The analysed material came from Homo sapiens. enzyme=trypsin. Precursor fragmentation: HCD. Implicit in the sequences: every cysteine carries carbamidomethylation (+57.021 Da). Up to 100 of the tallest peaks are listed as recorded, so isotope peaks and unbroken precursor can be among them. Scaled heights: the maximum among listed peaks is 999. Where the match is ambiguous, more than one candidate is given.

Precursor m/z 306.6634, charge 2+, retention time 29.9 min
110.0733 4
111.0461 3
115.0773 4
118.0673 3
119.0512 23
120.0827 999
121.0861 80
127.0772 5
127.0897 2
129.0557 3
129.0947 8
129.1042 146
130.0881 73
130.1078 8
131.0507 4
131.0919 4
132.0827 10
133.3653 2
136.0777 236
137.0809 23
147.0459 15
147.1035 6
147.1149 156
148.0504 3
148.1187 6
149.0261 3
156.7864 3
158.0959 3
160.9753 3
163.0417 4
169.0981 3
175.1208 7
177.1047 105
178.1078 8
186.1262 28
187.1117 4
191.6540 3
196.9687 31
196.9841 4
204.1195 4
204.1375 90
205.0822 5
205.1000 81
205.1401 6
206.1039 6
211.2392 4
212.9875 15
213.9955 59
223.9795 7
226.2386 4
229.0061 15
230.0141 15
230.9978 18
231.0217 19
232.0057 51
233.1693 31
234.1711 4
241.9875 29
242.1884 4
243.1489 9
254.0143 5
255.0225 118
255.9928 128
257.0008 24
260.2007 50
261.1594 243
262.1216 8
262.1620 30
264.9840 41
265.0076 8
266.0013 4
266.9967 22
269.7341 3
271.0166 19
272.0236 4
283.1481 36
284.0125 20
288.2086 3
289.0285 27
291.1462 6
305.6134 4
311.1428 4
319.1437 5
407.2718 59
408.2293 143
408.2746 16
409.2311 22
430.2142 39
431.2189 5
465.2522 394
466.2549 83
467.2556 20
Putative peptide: FGFGGK
P(correct): 98%
Modified residues: none
Matched intensity: 67%
Source protein: Probable rRNA-processing protein EBP2 (EBNA1BP2, Q99848)
Observed mass: 611.312 Da
Order taken from the database: none
Peak annotations: 147.11: y1, 204.14: y2, 261.16: y3, 408.23: y4, 465.25: y5, 205.10: b2, 129.10: y1-H2O, 130.09: y1-NH3, 186.13: y2-H2O, 187.11: y2-NH3, 243.15: y3-H2O, 177.10: a2, 262.12: int. GFG, 319.14: int. GFGG, 120.08: immonium F, 121.09: immonium F 13C, 130.11: y1-H2O 13C, 131.09: y1-NH3 13C, 148.12: y1 13C, 178.11: a2 13C, 205.14: y2 13C, 206.10: b2 13C, 262.16: y3 13C, 409.23: y4 13C, 466.25: y5 13C, 467.26: y5 13C2